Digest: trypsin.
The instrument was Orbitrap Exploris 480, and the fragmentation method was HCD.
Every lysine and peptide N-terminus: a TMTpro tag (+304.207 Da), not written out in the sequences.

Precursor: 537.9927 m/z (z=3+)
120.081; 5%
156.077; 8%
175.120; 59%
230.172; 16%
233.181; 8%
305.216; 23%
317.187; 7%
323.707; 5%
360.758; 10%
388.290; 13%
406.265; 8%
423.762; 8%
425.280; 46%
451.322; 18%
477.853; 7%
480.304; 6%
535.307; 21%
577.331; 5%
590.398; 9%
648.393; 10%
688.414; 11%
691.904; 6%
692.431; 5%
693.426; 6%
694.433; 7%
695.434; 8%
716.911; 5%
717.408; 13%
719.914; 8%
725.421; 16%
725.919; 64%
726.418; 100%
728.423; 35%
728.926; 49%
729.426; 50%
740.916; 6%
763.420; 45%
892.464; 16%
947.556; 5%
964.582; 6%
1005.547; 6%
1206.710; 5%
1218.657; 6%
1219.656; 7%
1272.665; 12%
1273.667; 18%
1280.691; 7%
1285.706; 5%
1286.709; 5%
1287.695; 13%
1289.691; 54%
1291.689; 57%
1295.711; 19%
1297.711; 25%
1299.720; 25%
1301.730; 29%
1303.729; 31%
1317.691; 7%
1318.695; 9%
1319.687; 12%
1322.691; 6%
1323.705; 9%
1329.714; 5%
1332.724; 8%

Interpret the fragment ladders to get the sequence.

The precursor at m/z 537.9927 with charge 3+ has a neutral mass of 1610.956 Da.

y series (read from the C-terminus; start 19.018, water plus a proton):
y1 175.120: +156.102 = R
y ion 964.582: +789.462 = an unassigned stretch
y ion 1206.710: +242.128 = a gap (could be E + L/I, in either order)
Delta mass, final y ion to intact peptide (MH+): 405.25 = T with the terminal +304.21

b series read N-terminus first; origin at a proton (1.007):
b1 406.265: +405.258 = T with the terminal +304.21
b2 535.307: +129.042 = E
b3 648.393: +113.086 = L/I
b4 763.420: +115.027 = D
b5 892.464: +129.044 = E
b6 1005.547: +113.083 = L/I
Delta mass, final b ion to full peptide (MH+ minus water): 588.41 = a gap (could be K(+304.21) + R, in either order)

b 1005.547 plus y 175.120 differs from the neutral mass plus two protons by 432.30 = K(+304.21)

Spectrum assigned to TELDELKR (calc. 1610.949 Da). Telling L from I takes more than these masses.

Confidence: 99%
Peak identities: {"y1": 175.120, "cleaved tag": 305.216, "y3 2+": 360.758, "b1": 406.265, "y4 2+": 425.280, "b2": 535.307, "y2-NH3": 590.398, "b3": 648.393, "b4": 763.420, "b5": 892.464, "y5-NH3": 947.556, "y5": 964.582, "b6": 1005.547, "y7": 1206.710}